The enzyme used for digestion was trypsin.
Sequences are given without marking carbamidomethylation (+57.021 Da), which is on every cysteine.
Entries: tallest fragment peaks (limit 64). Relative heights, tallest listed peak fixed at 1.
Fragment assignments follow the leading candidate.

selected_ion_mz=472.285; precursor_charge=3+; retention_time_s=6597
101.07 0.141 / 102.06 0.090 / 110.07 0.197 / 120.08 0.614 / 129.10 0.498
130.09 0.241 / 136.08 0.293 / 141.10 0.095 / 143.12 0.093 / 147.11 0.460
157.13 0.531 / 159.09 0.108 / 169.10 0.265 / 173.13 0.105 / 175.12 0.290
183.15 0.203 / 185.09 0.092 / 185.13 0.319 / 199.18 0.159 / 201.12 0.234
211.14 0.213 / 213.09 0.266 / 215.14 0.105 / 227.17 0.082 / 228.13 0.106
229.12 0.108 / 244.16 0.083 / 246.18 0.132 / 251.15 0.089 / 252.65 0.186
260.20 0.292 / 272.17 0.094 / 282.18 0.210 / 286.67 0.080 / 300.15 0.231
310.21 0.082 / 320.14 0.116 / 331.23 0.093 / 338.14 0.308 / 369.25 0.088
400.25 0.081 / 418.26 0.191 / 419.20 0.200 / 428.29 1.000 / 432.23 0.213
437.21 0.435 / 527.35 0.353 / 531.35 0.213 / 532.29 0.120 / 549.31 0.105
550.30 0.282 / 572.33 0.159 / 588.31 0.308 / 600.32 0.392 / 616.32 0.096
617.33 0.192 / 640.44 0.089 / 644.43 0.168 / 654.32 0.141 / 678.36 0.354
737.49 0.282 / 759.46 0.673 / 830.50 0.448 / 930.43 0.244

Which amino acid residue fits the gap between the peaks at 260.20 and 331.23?
Spacing 71.03 -> alanine (A), residue mass 71.04.

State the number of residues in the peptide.
Number of residues: 13.

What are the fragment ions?
immonium Q (101.07), a1 (102.06), immonium H (110.07), y1-H2O (129.10), y1-NH3 (130.09), y1 (147.11), y2 (260.20), int. PAL (282.18), int. PLV (310.21), b3-H2O (320.14), y3 (331.23), b3 (338.14), y7++ (369.25), b4-H2O (419.20), y4 (428.29), b4 (437.21), y5 (527.35), b5-H2O (532.29), b5 (550.30), y6 (640.44), b6 (678.36), y7 (737.49)

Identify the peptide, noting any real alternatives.
  EAHVIQPLVPALK, probability 0.99

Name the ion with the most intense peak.
The peak at m/z 428.29 belongs to y4, i.e. the last 4 residues (PALK), charge 1+.

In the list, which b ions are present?
b3, b4, b5 and b6.

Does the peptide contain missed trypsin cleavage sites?
It has none.

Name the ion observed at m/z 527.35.
m/z 527.35 is y5: the last 5 residues (VPALK), charge 1+.